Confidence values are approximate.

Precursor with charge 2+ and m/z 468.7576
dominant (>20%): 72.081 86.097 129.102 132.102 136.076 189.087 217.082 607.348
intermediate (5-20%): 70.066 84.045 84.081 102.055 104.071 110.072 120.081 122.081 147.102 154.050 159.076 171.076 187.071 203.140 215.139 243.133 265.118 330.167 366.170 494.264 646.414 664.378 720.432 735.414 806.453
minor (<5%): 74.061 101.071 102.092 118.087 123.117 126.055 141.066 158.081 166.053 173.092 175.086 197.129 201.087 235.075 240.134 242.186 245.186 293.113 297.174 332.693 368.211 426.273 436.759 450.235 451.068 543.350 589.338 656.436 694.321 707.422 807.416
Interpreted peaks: Imm-E-H2O 84.045, Imm-K-NH3 84.081, Imm-L/I 86.097, Imm-E 102.055, y1 132.102, a2 189.087, y2-CH4SO 215.139, b2 217.082, int(SM[Oxidation]) 235.075, int(LK) 242.186, int(EI) 243.133, b3 330.167, y3 366.170, precursor-CH4SO^2 436.759, y4 494.264, y5-CH4SO 543.350, y5-H2O 589.338, y5 607.348, y6-CH4SO 656.436, y6 720.432
Top candidate: SEILKSM[Oxidation]L
Chance of being right: 99%
Elemental formula: C40H73N9O14S
Calculated mass: 935.4998 Da
Intensity explained: 54%
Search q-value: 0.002
Protein: Arf-GAP with coiled-coil, ANK repeat and PH domain-containing protein 2 (ACAP2, Q15057)
Residues: 186-193
Organism: Homo sapiens
Precursor neutral mass: 935.501 Da

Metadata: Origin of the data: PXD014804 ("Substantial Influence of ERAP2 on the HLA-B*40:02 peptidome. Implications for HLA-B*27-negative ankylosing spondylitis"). organism=Homo sapiens. Experimental condition: strain: HMy2.C1R transfected with HLA-B*40:02; material: B lymphoblastoid cells; extract: HLA class I-bound peptides (W6/32 immunoaffinity, acid elution). Enzyme field: none; sample not digested. Fragmentation was carried out by HCD, with Q Exactive as the instrument.